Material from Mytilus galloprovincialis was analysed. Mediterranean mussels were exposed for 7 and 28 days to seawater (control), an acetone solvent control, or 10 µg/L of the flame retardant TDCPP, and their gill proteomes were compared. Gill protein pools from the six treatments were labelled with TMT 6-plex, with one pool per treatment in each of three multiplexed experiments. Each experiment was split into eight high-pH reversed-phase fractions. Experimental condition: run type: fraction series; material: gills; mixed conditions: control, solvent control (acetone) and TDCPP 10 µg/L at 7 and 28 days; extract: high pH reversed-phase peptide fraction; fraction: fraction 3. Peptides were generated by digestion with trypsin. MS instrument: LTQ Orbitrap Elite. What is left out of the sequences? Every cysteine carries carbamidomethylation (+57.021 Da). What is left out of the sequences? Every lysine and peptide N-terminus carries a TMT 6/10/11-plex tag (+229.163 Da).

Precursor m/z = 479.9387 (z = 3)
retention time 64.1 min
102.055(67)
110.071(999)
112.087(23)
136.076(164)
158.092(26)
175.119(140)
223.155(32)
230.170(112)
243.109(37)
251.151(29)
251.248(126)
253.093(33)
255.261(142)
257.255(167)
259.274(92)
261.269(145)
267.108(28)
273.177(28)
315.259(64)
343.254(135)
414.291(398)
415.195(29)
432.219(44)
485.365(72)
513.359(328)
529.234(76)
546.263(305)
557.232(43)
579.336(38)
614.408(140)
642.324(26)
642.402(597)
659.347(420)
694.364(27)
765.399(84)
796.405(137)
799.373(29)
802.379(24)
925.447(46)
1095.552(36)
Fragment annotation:
175.119  y1 +R
432.219  y3 +QE
546.263  y4 +N
659.347  y5 +L
796.405  y6 +H
925.447  y7 +E
1095.552  y9 +AV
343.254  b1 +I
414.291  b2 +A
513.359  b3 +V
642.402  b4 +E
158.092  y1-NH3
415.195  y3-NH3
529.234  y4-NH3
642.324  y5-NH3
315.259  a1
485.365  a3
614.408  a4
223.155  int(HL-CO)
243.109  int(NQ)
251.151  int(HL)
267.108  int(EH)
102.055  immonium E
110.071  immonium H
112.087  immonium R-NH3
230.170  whole tag
Interpretation: IAVEHLNQER [very high, 99%]
Modified residues: only the fixed ones
Theoretical neutral mass: 1436.7939 Da
Precursor error: +0.3 ppm
Bonds covered: 8 of 9
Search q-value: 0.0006
Protein match: Caspase family p20 domain-containing protein (MGAL_10B056967, A0A8B6H766)
Protein positions: 31-40
Taxon: Mytilus galloprovincialis
Observed mass: 1436.794 Da
Order not shown by the fragments: Q8-E9